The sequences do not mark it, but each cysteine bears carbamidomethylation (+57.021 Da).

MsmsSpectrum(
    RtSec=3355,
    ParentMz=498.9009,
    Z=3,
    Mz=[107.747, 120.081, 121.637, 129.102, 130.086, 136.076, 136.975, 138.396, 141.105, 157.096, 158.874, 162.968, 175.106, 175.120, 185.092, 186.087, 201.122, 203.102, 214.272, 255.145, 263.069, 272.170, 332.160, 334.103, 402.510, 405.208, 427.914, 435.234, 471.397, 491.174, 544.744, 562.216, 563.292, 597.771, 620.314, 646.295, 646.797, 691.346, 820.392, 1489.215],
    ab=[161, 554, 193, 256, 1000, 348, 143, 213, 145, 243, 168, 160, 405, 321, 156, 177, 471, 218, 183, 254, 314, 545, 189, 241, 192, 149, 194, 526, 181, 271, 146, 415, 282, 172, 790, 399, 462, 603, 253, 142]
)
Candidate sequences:
* DLM(+15.99)DAIEAGQYPR (0.98)
PTMs: oxidation on M3; Molecular formula: C63H99N17O23S; Theoretical neutral mass: 1493.6820 Da; Error: -0.8 ppm; Matched intensity: 48%; Protein: Catalase (ASPBRDRAFT_35995, A0A1L9UYS1); Position in protein: 272-284; Species: Aspergillus brasiliensis; Neutral mass: 1493.681 Da
Peak labels: y5 = 620.314; y6 = 691.346; y2 = 272.170; y3 = 435.234; a2 = 201.122; b5 = 562.216; Y immonium = 136.076; y1 = 175.120; internal-M(+15.99)D = 263.069; y4 = 563.292; b4 = 491.174; y2-NH3 = 255.145; y7 = 820.392; internal-M(+15.99)DA = 334.103; internal-GQ = 186.087

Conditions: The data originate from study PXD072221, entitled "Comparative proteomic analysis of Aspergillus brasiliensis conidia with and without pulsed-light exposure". The origin of the sample is Aspergillus brasiliensis CBS 101740. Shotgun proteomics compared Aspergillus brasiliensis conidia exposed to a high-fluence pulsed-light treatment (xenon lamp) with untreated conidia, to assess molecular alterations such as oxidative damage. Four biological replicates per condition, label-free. Recorded for this sample: strain: CBS 101740; material: conidia; treatment: untreated control; dose: 0 J/cm2. Protease: trypsin. Mass spectrometer used: Q Exactive HF.